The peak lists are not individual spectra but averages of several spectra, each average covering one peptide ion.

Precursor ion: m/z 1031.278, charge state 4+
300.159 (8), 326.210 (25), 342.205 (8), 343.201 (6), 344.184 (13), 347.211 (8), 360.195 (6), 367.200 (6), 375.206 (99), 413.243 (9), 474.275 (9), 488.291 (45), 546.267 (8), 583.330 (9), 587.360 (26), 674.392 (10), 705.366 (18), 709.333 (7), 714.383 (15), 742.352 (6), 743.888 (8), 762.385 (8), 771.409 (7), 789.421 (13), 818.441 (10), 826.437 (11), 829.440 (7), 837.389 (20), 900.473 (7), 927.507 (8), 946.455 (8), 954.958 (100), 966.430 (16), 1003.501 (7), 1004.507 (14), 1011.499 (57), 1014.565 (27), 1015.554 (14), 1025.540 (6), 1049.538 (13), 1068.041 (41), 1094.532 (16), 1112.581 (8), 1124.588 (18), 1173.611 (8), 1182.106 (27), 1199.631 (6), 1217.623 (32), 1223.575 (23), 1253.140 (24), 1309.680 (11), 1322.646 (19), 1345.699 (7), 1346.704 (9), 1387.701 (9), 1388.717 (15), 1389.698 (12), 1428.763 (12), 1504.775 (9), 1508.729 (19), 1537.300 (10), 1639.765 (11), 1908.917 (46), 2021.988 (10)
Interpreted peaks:
ion	m/z
y5	546.27
y6 +Y	709.33
y8 +GA	837.39
y9 +E	966.43
y10 +K	1094.53
y11 +E	1223.58
y12 +V	1322.65
y13 +W	1508.73
y14 +M	1639.77
y17 +PTA	1908.92
y17++	954.96
y18 +L	2021.99
y18++	1011.50
y19++ +I	1068.04
y20++ +L	1124.59
y21++ +D	1182.11
y22++ +A	1217.62
y23++ +A	1253.14
y24++ +L	1309.68
y26++ +SA	1388.72
y29++ +PTV	1537.30
b3 +NFI	375.21
b4 +I	488.29
b5 +V	587.36
b6 +S	674.39
b7 +D	789.42
b9 +PY	1049.54
b12 +PTV	1346.70
b14 +SA	1504.78
b7-H2O	771.41
a3	347.21
internal-ADL	300.16
internal-DLI	342.21
internal-SALA	343.20
internal-ADLI	413.24
Proposed sequence: NFIIVSDPYPTVSALAADLILPTAMWVEKEGAYGNAER (prob. 99%)
Calculated mass: 4121.0820 Da
Explained intensity: 72%

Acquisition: Biological source: Escherichia coli. Method used for fragmentation: HCD.